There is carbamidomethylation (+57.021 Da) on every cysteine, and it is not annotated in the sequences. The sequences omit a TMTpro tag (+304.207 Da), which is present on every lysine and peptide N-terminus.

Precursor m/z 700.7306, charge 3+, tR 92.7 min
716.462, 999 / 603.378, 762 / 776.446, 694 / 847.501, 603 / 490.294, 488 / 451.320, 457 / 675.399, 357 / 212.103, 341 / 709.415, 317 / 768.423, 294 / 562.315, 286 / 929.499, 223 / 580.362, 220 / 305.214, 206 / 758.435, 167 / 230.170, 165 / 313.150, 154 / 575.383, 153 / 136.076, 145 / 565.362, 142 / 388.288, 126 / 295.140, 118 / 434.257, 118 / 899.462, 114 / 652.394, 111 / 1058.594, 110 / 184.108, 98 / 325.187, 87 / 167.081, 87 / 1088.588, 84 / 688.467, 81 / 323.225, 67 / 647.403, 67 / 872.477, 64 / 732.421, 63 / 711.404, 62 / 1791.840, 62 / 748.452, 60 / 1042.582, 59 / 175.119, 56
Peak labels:
y1: 451.320
y2: 565.362
y3: 652.394
y4: 709.415
y5: 872.477
y6: 929.499
y7: 1042.582
b2: 490.294
b3: 603.378
b4: 716.462
b5: 847.501
b7: 1058.594
a3: 575.383
a4: 688.467
internal PN-CO: 184.108
internal PN: 212.103
internal PNI: 325.187
Y immonium: 136.076
whole tag: 305.214
Possible sequences:
  GQILMPNIGYGSNK (confidence 99%)
Mods: only the fixed ones
Formula: C81[13C]14H156N20[15N]4O26S
Precursor mass error: +0.3 ppm
Explained intensity: 61%
Cleavages seen: 11 of 13
Protein's organism: Mus musculus
Residues the ladder does not order: G1-Q2, P6-N7
Looks chimeric with: EQLTPSQLMGMEK (3+, m/z 700.72): b2 562.315, y2 580.362, b3 675.399, y3 711.404, y4 768.423, b4 776.446, y5 899.462, b7 1088.588

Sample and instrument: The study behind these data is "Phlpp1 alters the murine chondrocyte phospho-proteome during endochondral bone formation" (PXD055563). The specimen is from Mus musculus. Proteins were subjected to digestion with trypsin. Instrument | Orbitrap Fusion Lumos.